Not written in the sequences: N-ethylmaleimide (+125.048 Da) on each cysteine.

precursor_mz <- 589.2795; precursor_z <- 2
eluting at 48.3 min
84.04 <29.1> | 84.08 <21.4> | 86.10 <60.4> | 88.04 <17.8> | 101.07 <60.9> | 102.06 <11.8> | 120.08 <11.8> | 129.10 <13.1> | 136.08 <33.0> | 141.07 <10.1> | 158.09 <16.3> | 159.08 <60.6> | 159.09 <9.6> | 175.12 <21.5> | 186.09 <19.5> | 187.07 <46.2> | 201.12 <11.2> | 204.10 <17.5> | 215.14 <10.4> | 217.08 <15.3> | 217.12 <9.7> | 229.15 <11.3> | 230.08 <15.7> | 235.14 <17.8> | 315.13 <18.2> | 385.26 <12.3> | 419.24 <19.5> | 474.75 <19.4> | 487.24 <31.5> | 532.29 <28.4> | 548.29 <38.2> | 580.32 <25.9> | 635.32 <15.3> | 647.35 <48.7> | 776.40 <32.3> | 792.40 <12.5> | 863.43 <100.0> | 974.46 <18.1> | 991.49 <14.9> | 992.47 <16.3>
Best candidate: DAQSEVEMLR, probability 0.99
Mods: none
Calculated monoisotopic mass: 1176.5445 Da
Matched intensity: 66%
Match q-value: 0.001
Taxon: Caenorhabditis elegans
Assignments: 175.12 y_1; 419.24 y_3; 548.29 y_4; 647.35 y_5; 776.40 y_6; 863.43 y_7; 991.49 y_8; 187.07 b_2; 315.13 b_3; 158.09 y_1-NH3; 974.46 y_8-NH3; 487.24 y_8-H2O^2; 88.04 a_1; 159.08 a_2; 217.08 internal SE; 84.04 imm(E-H2O); 86.10 imm(L/I); 101.07 imm(Q); 102.06 imm(E)

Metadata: This sample is of Caenorhabditis elegans origin. Worms lysed in urea, trypsin digested, diGly (K-ε-GG) antibody enrichment of Ub-peptides, C18 StageTip cleanup, label-free LC-MS/MS on Q Exactive Plus. Sample conditions: material: whole worms; genotype: wild type; time: day 5 of adulthood; extract: diGly (K-ε-GG) peptide enrichment; treatment: vector RNAi (control). The protease used was trypsin. Precursor fragmentation: HCD.